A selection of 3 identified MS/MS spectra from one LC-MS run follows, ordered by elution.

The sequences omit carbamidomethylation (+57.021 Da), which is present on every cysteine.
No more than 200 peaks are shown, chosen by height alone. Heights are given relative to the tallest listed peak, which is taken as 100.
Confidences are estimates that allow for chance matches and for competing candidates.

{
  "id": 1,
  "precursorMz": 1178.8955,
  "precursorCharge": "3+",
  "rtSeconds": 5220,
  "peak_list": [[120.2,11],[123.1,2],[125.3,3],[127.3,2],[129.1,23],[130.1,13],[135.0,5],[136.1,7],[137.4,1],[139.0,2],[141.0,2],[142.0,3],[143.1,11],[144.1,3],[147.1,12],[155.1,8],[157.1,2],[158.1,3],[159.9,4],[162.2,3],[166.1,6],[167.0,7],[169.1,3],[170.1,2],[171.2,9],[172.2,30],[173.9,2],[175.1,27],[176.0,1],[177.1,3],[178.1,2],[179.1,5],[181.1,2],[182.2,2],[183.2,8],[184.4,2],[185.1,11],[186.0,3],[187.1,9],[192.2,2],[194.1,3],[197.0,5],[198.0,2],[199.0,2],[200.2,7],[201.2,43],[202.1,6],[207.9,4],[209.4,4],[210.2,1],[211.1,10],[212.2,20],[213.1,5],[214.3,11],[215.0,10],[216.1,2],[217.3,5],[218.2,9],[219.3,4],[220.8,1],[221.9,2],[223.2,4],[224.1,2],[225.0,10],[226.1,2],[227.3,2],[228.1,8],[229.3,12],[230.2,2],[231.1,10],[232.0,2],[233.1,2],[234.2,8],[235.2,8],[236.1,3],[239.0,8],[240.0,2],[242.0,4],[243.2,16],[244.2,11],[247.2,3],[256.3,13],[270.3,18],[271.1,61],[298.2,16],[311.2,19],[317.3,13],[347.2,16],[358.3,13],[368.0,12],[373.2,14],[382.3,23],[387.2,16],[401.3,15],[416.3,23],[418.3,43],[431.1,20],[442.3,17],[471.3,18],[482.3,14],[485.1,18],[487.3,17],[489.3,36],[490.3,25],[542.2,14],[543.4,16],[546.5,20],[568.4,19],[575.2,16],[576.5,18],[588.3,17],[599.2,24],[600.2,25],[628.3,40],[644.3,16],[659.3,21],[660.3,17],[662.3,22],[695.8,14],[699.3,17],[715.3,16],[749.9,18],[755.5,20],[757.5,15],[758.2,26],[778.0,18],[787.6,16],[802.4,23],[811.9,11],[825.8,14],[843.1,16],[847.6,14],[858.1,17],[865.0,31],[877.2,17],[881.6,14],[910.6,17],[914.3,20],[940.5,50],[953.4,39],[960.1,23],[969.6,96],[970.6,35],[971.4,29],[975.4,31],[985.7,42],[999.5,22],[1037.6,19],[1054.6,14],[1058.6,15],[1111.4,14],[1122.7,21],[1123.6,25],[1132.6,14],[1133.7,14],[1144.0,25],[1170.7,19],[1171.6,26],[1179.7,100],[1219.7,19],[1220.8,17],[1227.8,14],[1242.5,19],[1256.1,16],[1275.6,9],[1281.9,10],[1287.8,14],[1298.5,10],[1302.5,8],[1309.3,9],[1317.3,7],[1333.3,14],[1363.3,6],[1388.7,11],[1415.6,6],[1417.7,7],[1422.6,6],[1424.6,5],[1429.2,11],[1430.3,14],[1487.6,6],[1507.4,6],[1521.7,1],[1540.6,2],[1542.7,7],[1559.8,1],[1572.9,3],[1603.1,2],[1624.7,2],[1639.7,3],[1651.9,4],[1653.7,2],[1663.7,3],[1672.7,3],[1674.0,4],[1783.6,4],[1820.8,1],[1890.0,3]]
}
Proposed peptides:
1) DLEADDRVASVEDVGVGGVDDTTSYPNVAVAAAEK, probable, 90%
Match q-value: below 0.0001
Source protein: D-erythrulose-4-phosphate isomerase 2 (derI2, A0R757)
Order not fixed by the main ion series: D1-E3, A4-D6, R7-A9, S10-V11, E12-D13, V14-V19, D20-T23, P26-A29, A33-E34
Fragment assignments: 969.6 (y10) | 201.2 (a2) | 418.3 (y4) | 489.3 (y5) | 970.6 (y10 M+1) | 1171.6 (b11) | 129.1 (y1-H2O) | 659.3 (b6) | 1219.7 (y12) | 471.3 (y5-H2O) | 1220.8 (y12 M+1) | 588.3 (y6) | 347.2 (y3) | 1132.6 (y11) | 358.3 (b3) | 147.1 (y1) | 211.1 (b2-H2O) | 1275.6 (y26++) | 136.1 (imm Y) | 1415.6 (b13) | 1651.9 (y16)

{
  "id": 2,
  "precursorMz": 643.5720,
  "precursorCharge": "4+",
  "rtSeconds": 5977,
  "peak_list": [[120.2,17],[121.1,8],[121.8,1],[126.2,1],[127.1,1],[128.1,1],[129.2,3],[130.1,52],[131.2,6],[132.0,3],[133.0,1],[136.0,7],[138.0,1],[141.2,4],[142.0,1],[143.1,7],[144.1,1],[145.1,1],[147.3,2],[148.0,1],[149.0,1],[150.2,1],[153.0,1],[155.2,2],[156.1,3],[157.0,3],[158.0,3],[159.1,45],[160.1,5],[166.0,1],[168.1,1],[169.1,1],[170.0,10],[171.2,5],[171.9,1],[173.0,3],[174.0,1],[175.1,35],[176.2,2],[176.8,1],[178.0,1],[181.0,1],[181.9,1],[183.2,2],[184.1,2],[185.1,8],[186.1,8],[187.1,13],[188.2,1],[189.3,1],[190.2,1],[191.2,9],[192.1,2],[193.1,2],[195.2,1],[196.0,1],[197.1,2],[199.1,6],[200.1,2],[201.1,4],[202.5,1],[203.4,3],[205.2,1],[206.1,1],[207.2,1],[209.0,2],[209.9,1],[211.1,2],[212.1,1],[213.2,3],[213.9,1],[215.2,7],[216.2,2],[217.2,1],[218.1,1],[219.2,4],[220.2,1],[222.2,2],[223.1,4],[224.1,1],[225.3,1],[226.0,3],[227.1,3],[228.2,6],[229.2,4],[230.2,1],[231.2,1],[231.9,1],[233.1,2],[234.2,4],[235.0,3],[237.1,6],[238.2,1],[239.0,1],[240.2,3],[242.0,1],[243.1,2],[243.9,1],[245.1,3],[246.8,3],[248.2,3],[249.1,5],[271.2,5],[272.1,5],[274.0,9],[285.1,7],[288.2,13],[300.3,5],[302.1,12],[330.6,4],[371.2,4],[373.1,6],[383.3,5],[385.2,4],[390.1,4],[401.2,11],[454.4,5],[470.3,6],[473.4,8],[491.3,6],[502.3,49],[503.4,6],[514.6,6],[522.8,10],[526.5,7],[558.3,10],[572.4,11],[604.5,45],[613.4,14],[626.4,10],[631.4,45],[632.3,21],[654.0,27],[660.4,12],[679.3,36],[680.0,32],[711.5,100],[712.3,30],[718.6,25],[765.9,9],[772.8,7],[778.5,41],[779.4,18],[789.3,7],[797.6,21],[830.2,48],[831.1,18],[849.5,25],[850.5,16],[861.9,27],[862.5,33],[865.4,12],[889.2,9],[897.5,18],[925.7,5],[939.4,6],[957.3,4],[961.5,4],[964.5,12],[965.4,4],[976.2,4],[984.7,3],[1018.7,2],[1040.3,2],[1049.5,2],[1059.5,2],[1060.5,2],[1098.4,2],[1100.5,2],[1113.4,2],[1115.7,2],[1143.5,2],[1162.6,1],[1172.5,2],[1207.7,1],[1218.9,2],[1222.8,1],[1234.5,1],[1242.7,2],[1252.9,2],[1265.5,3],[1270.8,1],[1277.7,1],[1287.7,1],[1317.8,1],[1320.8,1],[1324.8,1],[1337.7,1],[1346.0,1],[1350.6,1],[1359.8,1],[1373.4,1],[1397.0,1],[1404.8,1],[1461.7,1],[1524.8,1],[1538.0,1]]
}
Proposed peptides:
1) RTDRLPM[+15.9949]SAYVDWDAFETLLR, confident, 99%
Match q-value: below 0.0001
Source protein: NAD(P)H nitroreductase acg (MSMEI_5108, I7G751)
Order not fixed by the main ion series: R1-D3, R4-A9
Fragment assignments: 711.5 (b12++) | 502.3 (y4) | 604.5 (b10++) | 159.1 (imm W) | 631.4 (y5) | 778.5 (y6) | 175.1 (y1) | 861.9 (b14++) | 654.0 (b11++) | 849.5 (y7) | 632.3 (y5 M+1) | 897.5 (b15++) | 779.4 (y6 M+1) | 120.2 (imm F) | 850.5 (y7 M+1) | 613.4 (y5-H2O) | 187.1 (b3++) | 288.2 (y2) | 964.5 (y8) | 401.2 (y3) | 522.8 (b9++) | 136.0 (imm Y) | 373.1 (b3) | 503.4 (y4 M+1) | 271.2 (y2-NH3) | 383.3 (y3-H2O) | 201.1 (y3++) | 240.2 (b2-H2O) | 1265.5 (y10) | 129.2 (a1)

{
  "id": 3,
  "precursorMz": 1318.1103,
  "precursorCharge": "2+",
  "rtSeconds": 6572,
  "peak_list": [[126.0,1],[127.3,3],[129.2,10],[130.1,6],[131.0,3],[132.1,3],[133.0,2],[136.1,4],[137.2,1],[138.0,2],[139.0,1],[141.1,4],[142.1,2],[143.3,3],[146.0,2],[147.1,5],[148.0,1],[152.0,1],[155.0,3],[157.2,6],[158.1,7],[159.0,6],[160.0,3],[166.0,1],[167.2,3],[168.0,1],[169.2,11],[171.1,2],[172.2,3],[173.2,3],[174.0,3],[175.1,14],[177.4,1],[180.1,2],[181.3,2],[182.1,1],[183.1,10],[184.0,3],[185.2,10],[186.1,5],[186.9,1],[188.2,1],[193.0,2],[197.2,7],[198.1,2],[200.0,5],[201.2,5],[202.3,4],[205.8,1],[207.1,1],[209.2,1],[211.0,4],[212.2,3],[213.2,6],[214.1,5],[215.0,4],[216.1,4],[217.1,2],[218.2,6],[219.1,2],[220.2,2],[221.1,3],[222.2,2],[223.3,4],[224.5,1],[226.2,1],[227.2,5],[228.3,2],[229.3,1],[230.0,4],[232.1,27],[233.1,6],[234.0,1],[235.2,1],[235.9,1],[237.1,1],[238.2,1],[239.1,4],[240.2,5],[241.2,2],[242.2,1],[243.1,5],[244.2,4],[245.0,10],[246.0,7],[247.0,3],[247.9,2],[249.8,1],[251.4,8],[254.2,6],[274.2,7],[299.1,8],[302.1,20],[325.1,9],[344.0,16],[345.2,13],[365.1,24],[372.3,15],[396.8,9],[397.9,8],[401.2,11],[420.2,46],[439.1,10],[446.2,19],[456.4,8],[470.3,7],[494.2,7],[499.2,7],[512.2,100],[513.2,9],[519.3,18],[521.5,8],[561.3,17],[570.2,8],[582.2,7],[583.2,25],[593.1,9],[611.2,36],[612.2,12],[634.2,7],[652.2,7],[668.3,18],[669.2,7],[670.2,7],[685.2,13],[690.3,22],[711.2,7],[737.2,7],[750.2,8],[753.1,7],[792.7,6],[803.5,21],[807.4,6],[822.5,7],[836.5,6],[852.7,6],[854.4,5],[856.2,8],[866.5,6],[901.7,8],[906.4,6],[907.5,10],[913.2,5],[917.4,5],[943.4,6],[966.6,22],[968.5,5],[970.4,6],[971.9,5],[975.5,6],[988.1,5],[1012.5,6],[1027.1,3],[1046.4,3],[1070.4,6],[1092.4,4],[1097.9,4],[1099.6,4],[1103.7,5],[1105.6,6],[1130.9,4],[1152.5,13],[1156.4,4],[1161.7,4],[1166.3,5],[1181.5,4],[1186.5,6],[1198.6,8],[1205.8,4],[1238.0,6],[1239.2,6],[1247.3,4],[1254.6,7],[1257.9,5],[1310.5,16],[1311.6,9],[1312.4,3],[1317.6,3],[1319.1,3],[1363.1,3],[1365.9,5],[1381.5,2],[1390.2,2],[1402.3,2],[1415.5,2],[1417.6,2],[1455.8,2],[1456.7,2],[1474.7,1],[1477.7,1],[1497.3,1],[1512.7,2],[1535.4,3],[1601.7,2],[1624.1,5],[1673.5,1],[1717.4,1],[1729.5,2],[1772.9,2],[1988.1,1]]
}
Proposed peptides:
1) QVGPM[+15.9949]VGSFDAGYGTWYLEDTIGR, confident, 99%
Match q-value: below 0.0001
Source protein: 1,4-Dihydroxy-2-naphthoate synthase (MSMEI_4015, I7FP41)
Order not fixed by the main ion series: Q1-G7, S8-D10, G12-Y13, G14-T15
Fragment assignments: 512.2 (b5-NH3) | 611.2 (b6-NH3) | 232.1 (y2) | 365.1 (b4-NH3) | 690.3 (y6) | 966.6 (y8) | 803.5 (y7) | 446.2 (y4) | 668.3 (b7-NH3) | 561.3 (y5) | 1310.5 (y11) | 175.1 (y1) | 1152.5 (y9) | 685.2 (b7) | 345.2 (y3) | 612.2 (b6-NH3 M+1) | 513.2 (b5-NH3 M+1) | 1311.6 (y11 M+1) | 158.1 (y1-NH3) | 669.2 (b7-NH3 M+1) | 1105.6 (b11) | 200.0 (a2) | 136.1 (imm Y) | 211.0 (b2-NH3) | 1512.7 (y13-H2O) | 1601.7 (y14)

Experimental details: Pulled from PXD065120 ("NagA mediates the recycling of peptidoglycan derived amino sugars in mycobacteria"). Origin (species): Mycolicibacterium smegmatis. Recorded for this sample: material: whole cells; medium: Middlebrook 7H9; time: mid-exponential phase (OD600 0.8); genotype: nagA deletion mutant. The proteins had been digested by trypsin. Instrument: Orbitrap Fusion. MS2 resolution: low (0.5 m/z tolerance).